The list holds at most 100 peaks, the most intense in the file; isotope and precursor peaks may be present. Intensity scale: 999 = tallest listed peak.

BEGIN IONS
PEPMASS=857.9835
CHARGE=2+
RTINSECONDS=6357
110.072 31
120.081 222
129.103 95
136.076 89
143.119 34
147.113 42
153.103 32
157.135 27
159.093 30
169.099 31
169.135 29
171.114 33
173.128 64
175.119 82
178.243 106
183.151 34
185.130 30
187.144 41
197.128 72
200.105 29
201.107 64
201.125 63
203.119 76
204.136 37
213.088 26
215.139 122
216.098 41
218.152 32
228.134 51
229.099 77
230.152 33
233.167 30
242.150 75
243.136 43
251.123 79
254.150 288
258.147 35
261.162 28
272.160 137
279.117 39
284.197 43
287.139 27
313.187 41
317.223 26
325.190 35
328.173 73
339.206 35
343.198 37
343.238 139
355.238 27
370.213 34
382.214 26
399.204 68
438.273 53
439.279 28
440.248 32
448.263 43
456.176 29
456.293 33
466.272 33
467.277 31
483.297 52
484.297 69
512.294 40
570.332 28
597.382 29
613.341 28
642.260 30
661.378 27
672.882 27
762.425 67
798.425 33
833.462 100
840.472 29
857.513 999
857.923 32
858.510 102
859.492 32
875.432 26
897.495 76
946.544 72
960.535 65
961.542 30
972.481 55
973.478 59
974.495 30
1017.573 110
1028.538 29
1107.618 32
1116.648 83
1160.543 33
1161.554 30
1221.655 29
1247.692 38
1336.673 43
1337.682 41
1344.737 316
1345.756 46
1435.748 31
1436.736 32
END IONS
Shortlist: {"ITGVPMVALATNVMLGK": "99%"}
Bond coverage: 14 of 16
Observed mass: 1713.952 Da
Residues the ladder does not order: I1-T2, N12-V13
Annotation:
147.113 y1
204.136 y2
317.223 y3
448.263 y4
661.378 y6
762.425 y7
833.462 y8
946.544 y9
1017.573 y10
1116.648 y11
1247.692 y12
1344.737 y13
672.882 y13(2+)
215.139 b2
272.160 b3
129.103 y1-H2O
197.128 b2-H2O
254.150 b3-H2O
187.144 a2
258.147 internal-TGV
284.197 internal-VAL
287.139 internal-ATN
328.173 internal-VPM
355.238 internal-VALA
512.294 internal-PMVAL

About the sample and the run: Organism of origin: Moorella thermoacetica ATCC 39073. Recorded for this sample: strain: ATCC 39073. Digestion enzyme: trypsin. Fragmentation was carried out by HCD, with Orbitrap Fusion Lumos as the instrument.